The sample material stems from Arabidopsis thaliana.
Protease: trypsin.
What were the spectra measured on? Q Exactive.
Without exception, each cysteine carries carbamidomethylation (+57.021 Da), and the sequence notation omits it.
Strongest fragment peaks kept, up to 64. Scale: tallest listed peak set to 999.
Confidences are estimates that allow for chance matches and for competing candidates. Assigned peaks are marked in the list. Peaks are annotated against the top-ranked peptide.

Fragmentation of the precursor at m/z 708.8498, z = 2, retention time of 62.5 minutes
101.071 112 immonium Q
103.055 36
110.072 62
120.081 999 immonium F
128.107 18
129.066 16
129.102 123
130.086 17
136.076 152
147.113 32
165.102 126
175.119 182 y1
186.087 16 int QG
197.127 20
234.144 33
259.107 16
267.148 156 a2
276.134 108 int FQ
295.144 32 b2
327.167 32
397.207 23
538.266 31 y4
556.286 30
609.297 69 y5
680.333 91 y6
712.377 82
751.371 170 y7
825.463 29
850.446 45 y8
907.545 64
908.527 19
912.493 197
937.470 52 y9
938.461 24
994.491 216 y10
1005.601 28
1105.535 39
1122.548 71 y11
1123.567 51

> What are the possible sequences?
FFQGSVAAAFSER, 0.99

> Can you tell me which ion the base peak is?
The ion at m/z 120.081 is immonium F, corresponding to the immonium ion of phenylalanine.

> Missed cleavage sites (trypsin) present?
No.

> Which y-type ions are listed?
y1, y4, y5, y6, y7, y8, y9, y10 and y11.

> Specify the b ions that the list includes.
b2.